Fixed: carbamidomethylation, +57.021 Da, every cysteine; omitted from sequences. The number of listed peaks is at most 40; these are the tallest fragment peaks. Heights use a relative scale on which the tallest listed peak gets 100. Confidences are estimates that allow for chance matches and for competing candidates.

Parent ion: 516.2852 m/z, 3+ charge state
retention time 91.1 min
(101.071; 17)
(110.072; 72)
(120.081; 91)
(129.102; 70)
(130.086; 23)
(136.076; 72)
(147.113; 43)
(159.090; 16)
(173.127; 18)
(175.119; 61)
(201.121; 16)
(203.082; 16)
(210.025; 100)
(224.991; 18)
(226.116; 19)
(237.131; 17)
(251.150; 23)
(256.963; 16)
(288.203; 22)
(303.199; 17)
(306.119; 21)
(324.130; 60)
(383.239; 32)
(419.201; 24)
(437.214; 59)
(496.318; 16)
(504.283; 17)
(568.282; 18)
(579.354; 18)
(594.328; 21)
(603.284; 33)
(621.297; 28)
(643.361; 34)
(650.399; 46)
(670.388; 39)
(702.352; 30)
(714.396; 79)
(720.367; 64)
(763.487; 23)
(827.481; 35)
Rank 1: EGHLPSVLAM[+15.9949]IHVK
Assignment confidence: very high
PTMs: oxidation on M10 | Monoisotopic mass: 1545.8337 Da | Share of listed intensity explained: 55% | Taxon: Mus musculus | Stretches of unproven order: E1-H3, P5-S6, M10-I11, H12-V13
Fragment assignments: 110.072 = Imm-H, 129.102 = y1-18, 130.086 = y1-17, 147.113 = y1, 251.150 = int. HL, 306.119 = b3-18, 324.130 = b3, 383.239 = y3, 419.201 = b4-18, 437.214 = b4, 603.284 = b6-18, 621.297 = b6, 643.361 = y5, 650.399 = y6-64, 702.352 = b7-18, 714.396 = y6, 720.367 = b7, 763.487 = y7-64, 827.481 = y7

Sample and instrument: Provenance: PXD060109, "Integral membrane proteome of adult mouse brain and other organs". Sample origin: Mus musculus. Recorded for this sample: genotype: wild type; material: intestine; extract: integral membrane fraction (carbonate-extracted); time: adult. The digest was prepared with trypsin.